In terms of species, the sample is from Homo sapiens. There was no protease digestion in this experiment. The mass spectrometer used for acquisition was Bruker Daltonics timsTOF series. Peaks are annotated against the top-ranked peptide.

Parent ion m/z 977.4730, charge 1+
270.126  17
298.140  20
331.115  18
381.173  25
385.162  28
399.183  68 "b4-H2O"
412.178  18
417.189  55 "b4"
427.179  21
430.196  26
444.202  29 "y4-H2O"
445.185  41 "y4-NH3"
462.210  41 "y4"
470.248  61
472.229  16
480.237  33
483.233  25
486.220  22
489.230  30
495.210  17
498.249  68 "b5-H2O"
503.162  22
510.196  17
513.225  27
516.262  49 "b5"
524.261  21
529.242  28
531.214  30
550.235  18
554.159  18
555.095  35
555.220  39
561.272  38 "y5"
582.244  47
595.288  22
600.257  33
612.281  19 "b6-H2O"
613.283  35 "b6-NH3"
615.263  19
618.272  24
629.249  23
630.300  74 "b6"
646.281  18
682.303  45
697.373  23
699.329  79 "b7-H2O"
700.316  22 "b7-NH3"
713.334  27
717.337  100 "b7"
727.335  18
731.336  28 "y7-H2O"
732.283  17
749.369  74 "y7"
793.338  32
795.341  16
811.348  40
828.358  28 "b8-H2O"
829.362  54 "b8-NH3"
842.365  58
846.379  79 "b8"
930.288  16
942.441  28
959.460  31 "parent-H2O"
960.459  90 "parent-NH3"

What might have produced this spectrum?
VESTVNSEL - 99%

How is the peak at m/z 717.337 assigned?
The peak at m/z 717.337 is assigned to b7, which represents the first 7 residues (VESTVNS), charge 1+.

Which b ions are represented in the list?
b4, b5, b6, b7 and b8.